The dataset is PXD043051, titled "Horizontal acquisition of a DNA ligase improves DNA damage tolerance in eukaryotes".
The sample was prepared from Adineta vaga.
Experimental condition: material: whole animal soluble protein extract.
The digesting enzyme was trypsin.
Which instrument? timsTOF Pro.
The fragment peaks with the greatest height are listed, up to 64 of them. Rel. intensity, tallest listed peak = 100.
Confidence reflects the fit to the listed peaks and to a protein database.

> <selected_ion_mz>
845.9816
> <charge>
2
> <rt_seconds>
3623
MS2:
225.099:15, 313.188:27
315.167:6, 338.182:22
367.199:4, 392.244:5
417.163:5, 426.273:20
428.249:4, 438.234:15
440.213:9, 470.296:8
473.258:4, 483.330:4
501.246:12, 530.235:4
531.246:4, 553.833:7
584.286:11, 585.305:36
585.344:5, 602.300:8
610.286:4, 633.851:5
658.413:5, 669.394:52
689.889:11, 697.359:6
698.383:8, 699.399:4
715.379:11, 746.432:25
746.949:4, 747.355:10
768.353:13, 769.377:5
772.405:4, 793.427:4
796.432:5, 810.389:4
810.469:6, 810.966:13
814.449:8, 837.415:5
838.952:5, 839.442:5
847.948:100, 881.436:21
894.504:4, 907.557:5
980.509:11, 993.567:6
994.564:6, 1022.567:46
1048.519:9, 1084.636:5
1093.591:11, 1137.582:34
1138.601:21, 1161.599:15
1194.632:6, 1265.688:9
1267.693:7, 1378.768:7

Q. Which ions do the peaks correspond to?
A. {"313.188": "b3", "367.199": "y3", "426.273": "b4", "438.234": "y4", "440.213": "internal DPQV", "470.296": "internal LLKD", "483.330": "internal QLLK", "553.833": "b10++", "585.305": "y5", "669.394": "b6", "689.889": "y12++", "698.383": "y6", "746.432": "y13++", "810.469": "y14++", "894.504": "b8", "993.567": "b9", "994.564": "b9 isotope", "1022.567": "y9", "1137.582": "y10", "1265.688": "y11", "1378.768": "y12"}

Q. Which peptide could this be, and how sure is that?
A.
1. AQLLKDPQVIFAGYK 99%

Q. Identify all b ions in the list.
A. b3, b4, b6, b8, b9 and b10.